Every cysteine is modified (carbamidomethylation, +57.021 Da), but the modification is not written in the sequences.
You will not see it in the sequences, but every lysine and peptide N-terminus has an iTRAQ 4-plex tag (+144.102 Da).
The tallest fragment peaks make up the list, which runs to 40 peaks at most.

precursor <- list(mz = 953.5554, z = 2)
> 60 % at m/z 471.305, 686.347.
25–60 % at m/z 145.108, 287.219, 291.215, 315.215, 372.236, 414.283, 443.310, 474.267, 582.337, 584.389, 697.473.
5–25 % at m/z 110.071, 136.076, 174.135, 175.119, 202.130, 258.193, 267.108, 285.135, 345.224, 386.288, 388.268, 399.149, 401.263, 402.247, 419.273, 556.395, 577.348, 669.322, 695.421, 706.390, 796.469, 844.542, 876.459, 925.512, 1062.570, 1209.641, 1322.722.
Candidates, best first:
#1 IGGVILFHETLYQK - secure
Modified residues: only the fixed ones
Calculated monoisotopic mass: 1905.0968 Da
Matched intensity: 68%
Precursor neutral mass: 1905.096 Da
Specificity: one end was not made by the enzyme
Peak assignments:
110.071	imm(H)
136.076	imm(Y)
145.108	cleaved tag
258.193	b1+
267.108	internal-HE
285.135	internal-FH
287.219	a2+
291.215	y1+
315.215	b2+
372.236	b3+
401.263	y2-H2O+
402.247	y2-NH3+
419.273	y2+
443.310	a4+
471.305	b4+
556.395	a5+
582.337	y3+
584.389	b5+
695.421	y4+
697.473	b6+
796.469	y5+
844.542	b7+
925.512	y6+
1062.570	y7+
1209.641	y8+
1322.722	y9+

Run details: The sample was taken from Mus musculus. Experimental condition: material: sperm; itraq mix: Cmtm4 knockout and wild type. enzyme=trypsin. MS instrument: Q Exactive.